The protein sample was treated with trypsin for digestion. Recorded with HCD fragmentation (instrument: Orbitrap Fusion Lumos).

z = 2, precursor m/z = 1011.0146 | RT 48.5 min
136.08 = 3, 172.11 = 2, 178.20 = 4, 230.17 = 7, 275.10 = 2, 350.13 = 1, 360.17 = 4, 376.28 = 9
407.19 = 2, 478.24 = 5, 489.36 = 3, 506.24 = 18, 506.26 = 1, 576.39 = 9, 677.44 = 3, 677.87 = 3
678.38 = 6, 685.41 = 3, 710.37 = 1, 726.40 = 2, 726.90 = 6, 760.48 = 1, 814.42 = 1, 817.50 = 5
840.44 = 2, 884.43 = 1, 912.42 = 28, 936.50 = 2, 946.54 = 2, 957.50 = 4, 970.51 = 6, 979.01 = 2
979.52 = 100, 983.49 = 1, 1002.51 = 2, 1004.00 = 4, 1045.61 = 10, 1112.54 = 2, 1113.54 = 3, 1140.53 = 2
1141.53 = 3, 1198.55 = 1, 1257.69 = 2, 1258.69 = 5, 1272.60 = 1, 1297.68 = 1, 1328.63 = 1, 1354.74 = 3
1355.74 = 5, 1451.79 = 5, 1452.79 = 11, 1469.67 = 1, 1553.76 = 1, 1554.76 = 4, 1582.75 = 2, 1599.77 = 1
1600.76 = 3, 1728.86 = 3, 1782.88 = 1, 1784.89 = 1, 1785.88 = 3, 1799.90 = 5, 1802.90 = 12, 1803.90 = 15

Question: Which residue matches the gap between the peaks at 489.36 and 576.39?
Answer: Taking the difference yields 87.03, in agreement with serine (S), residue mass 87.03.

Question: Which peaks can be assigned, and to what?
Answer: y1 +K[+229.1629] = 376.28, y2 +L = 489.36, y3 +S = 576.39, y4 +T = 677.44, b3 +[+42.0106]-SYG = 350.13, b4 +R = 506.24, b8 = 912.42, b10 +VE = 1140.53, y5-CH4SO = 760.48, y6-CH4SO = 817.50, y7-CH4SO = 946.54, y8-CH4SO = 1045.61, y10-CH4SO = 1257.69, y11-CH4SO = 1354.74, y12-CH4SO = 1451.79, b2-H2O = 275.10, a4 = 478.24, a8 = 884.43, a10 = 1112.54, prec-CH4SO++ = 979.01, prec-NH3++ = 1002.51, internal PPPD = 407.19, internal PPPDV = 506.26, Imm-Y = 136.08, cleaved tag = 230.17

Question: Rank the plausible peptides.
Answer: [+42.0106]-SYGRPPPDVEGM[+15.9949]TSLK[+229.1629] - very high, 99%

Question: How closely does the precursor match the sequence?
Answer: We calculate m/z 1011.0142, so the error is +0.4 ppm.